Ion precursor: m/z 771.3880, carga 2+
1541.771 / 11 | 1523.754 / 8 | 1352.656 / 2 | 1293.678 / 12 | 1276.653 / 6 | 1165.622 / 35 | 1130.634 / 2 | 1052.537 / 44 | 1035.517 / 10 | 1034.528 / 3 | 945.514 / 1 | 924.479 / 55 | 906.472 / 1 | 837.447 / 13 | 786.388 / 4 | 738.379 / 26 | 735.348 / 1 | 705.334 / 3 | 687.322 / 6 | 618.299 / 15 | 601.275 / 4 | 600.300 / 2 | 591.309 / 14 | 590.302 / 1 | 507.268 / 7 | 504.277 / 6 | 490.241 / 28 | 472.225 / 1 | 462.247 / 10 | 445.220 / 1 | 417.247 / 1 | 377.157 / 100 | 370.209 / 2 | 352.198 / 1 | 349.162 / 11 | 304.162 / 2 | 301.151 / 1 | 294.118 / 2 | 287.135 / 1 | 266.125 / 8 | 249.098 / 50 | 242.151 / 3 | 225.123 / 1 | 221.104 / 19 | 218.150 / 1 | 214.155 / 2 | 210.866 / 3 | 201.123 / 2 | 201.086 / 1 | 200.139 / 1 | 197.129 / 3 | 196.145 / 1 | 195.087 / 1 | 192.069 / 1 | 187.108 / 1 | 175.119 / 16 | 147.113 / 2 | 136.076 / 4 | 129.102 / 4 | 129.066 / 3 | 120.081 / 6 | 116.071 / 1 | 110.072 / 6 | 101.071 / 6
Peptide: (pyro)-QHQLQSVFSSLER (very strong, 99%)
Chemical formula: C67H104N20O22
Protein: 2-dehydropantoate 2-reductase (panE, O34661)
Observed mass: 1540.761 Da
Fragment assignments: y1+ 175.119; y2+ 304.162; y3+ 417.247; y4+ 504.277; y5+ 591.309; y6+ 738.379; y7+ 837.447; y8+ 924.479; y9+ 1052.537; y10+ 1165.622; y11+ 1293.678; b2+ 249.098; b3+ 377.157; b4+ 490.241; b5+ 618.299; b6+ 705.334; y2-NH3+ 287.135; y8-H2O+ 906.472; y9-H2O+ 1034.528; y9-NH3+ 1035.517; y11-NH3+ 1276.653; b5-NH3+ 601.275; b6-H2O+ 687.322; b7-H2O+ 786.388; a2+ 221.104; a3+ 349.162; a4+ 462.247; a5+ 590.302; prec+ 1541.771; internal-SV 187.108; internal-SL 201.123; internal-QL-CO 214.155; internal-QL 242.151; internal-HQ 266.125; internal-QLQ 370.209; internal-HQLQ 507.268; imm(Q) 101.071; imm(H) 110.072; imm(F) 120.081

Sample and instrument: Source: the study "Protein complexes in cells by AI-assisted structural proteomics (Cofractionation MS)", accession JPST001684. The biological source of the sample is Bacillus subtilis subsp. subtilis str. 168. Sample conditions: strain: 168. Protein cleavage by trypsin. The peptides were measured on Q Exactive.